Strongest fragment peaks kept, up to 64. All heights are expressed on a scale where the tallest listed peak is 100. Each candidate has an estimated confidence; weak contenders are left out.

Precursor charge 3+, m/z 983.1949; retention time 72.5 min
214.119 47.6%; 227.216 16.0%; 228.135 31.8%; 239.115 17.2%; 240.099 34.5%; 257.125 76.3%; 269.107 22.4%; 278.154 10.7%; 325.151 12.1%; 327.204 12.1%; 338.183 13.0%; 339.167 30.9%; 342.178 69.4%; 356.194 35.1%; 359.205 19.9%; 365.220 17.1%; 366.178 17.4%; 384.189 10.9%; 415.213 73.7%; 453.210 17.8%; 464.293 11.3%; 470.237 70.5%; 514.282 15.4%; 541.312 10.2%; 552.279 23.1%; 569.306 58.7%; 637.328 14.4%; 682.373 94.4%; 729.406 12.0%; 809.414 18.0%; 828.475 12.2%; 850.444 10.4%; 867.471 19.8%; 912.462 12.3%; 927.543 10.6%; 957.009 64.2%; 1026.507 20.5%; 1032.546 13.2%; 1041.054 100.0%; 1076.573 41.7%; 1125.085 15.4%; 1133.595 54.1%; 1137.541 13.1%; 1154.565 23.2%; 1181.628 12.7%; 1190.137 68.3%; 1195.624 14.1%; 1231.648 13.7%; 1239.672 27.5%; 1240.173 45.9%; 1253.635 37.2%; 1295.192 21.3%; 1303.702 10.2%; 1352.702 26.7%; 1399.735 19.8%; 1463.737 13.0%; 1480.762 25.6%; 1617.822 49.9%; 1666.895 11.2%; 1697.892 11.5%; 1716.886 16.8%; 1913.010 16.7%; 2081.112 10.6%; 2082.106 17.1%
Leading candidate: NVQQVINAPAPVVHQVVQNTEPAVHMK
Confidence: 99%
Other candidates: none close
Modifications: none
Calculated mass: 2946.5498 Da
Explained intensity: 84%
Cleavages seen: 19 of 26
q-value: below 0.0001
From protein: Polyadenylate-binding protein 1-like isoform X1 (pabpc1l, A0AC58G6B4)
Species: Danio rerio
Residues the ladder does not order: N1-V2, I6-N7, P9-A10, P11-V12, T20-E21, P22-A23, M26-K27
Fragment annotation:
- b2, 214.119
- internal VQ, 228.135
- internal QQ, 257.125
- internal HM, 269.107
- y2, 278.154
- b3-NH3, 325.151
- internal VIN, 327.204
- b3, 342.178
- internal VQQ, 356.194
- internal PAPV, 365.220
- y3, 415.213
- b4-NH3, 453.210
- b4, 470.237
- y4, 514.282
- a5, 541.312
- b5-NH3, 552.279
- b5, 569.306
- y6, 682.373
- y14^2+, 809.414
- b8-NH3, 850.444
- b8, 867.471
- y8, 912.462
- y17^2+, 957.009
- y9, 1026.507
- y19-NH3^2+, 1032.546
- y19^2+, 1041.054
- y20^2+, 1076.573
- b21-NH3^2+, 1125.085
- b21^2+, 1133.595
- y10-NH3, 1137.541
- y10, 1154.565
- y22-NH3^2+, 1181.628
- y22^2+, 1190.137
- y23^2+, 1239.672
- y23^2+ iso1, 1240.173
- y11, 1253.635
- y24-NH3^2+, 1295.192
- y24^2+, 1303.702
- y12, 1352.702
- y13-NH3, 1463.737
- y13, 1480.762
- y14, 1617.822
- y15, 1716.886
- y17, 1913.010
- y19, 2081.112
- y19 iso1, 2082.106

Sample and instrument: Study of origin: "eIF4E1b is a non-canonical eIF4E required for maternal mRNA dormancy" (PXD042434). Material from Danio rerio was analysed. The protein sample was treated with trypsin for digestion. Fragmentation: HCD.